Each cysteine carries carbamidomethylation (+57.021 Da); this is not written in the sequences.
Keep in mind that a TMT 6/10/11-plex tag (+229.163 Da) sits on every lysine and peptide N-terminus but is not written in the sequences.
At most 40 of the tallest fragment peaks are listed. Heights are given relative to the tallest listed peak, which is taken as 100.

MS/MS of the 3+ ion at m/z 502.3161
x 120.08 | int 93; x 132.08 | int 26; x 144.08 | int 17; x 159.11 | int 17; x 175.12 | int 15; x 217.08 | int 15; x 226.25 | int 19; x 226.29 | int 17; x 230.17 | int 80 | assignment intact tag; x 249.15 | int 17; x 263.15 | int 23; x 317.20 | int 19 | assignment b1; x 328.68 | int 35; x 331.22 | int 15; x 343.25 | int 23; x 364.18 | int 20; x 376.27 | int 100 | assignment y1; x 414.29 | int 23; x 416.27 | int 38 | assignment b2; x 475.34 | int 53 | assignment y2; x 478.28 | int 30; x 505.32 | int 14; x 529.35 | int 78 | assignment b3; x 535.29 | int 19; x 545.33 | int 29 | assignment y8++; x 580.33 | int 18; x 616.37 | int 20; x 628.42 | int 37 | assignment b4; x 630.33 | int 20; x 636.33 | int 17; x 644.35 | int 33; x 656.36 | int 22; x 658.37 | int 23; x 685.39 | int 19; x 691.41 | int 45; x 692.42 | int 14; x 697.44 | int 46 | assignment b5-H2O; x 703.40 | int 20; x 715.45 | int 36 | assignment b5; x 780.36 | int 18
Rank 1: SVLVSVSEVK
ID confidence: 0.99
Competing matches: none
Mods: only the fixed ones
Formula: C62[13C]8H123N13[15N]2O20
Backbone bonds with an ion: 7 of 9
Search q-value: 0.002
Protein: Tripartite motif-containing protein 16 (TRIM16, O95361)
Location: 203-212
Precursor neutral mass: 1503.926 Da

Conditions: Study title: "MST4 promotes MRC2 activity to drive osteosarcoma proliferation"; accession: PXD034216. Sample source (organism): Homo sapiens. Conditions of this sample: strain: SaOS-2; material: osteosarcoma cells; tmt mix: MST4 overexpression and empty vector control, three replicates each. The sample was digested using trypsin. Acquisition details: instrument Orbitrap Fusion, fragmentation HCD.